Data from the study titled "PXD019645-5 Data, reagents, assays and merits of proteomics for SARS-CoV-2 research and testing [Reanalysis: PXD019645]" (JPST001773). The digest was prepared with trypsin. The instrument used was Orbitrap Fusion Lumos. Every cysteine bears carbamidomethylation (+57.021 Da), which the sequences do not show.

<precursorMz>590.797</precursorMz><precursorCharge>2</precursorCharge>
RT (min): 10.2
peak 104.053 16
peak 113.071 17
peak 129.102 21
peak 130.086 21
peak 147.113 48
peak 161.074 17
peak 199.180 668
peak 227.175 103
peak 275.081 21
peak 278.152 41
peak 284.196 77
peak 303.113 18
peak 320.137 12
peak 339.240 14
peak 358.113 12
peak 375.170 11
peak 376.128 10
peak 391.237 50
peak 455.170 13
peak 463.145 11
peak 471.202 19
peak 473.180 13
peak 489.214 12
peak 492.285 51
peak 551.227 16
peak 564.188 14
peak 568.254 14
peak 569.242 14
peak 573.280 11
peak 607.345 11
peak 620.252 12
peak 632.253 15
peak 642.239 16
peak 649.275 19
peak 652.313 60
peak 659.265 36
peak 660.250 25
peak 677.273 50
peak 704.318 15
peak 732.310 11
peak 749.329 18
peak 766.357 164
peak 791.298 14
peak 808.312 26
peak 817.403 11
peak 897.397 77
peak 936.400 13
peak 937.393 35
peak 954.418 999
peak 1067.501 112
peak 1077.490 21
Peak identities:
m/z 147.113: y1
m/z 278.152: y2
m/z 391.237: y3
m/z 492.285: y4
m/z 652.313: y5
m/z 766.357: y6
m/z 897.397: y7
m/z 954.418: y8
m/z 1067.501: y9
m/z 227.175: b2
m/z 284.196: b3
m/z 129.102: y1-H2O
m/z 130.086: y1-NH3
m/z 749.329: y6-NH3
m/z 375.170: y6-NH3²⁺
m/z 936.400: y8-H2O
m/z 937.393: y8-NH3
m/z 199.180: a2
m/z 275.081: internal-NC
m/z 303.113: internal-GMN
m/z 376.128: internal-NCT
m/z 463.145: internal-GMNC
m/z 489.214: internal-NCTL
m/z 104.053: Imm-M
First choice: LIGMNCTLMK
Certainty: 99%
Calculated monoisotopic mass: 1179.5814 Da | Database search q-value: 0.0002 | Order not fixed by the main ion series: none